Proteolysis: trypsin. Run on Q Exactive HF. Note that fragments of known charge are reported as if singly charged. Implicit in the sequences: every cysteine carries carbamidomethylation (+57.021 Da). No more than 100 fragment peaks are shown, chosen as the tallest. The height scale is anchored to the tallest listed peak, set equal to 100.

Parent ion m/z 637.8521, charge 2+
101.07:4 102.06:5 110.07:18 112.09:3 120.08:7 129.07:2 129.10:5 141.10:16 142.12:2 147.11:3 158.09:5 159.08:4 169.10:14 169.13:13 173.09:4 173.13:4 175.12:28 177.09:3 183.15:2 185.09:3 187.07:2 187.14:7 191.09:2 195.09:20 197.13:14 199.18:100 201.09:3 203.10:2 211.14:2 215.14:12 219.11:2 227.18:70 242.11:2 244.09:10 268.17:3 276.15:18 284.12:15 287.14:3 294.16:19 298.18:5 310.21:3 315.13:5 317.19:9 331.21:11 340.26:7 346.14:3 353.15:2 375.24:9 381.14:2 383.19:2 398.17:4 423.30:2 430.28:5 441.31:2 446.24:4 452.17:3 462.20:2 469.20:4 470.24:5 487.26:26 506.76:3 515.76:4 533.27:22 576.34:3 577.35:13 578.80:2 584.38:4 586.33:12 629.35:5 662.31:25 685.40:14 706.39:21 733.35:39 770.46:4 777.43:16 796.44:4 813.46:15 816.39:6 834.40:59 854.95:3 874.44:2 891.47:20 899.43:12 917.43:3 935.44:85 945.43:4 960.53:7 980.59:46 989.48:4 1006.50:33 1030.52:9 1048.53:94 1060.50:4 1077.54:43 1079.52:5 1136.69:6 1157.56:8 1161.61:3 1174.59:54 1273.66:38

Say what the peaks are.
y1 +R: 175.12
y3 +AA: 317.19
y4 +E: 446.24
y5 +S: 533.27
y6 +E: 662.31
y7 +A: 733.35
y8 +T: 834.40
y9 +T: 935.44
y10 +L: 1048.53
y11 +I: 1161.61
b2 +LI: 227.18
b3 +L: 340.26
b4 +T: 441.31
y1-NH3: 158.09
y8-H2O: 816.39
y9-H2O: 917.43
y10-H2O: 1030.52
y10-H2O²⁺: 515.76
b4-H2O: 423.30
a2: 199.18
TA internal: 173.09
TT-H2O internal: 185.09
LT-CO internal: 187.14
LT-H2O internal: 197.13
AE internal: 201.09
TT internal: 203.10
LT internal: 215.14
Imm-E: 102.06
Imm-R-NH3: 112.09

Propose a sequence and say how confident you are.
LILTTAESEAAR (very high)

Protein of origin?
Cellulose-binding protein (SRIMR7_24525, A0ABY3Z595), residues 79 to 90.

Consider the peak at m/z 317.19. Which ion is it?
m/z 317.19 is due to y3, that is, the last 3 residues (AAR), charge 1+.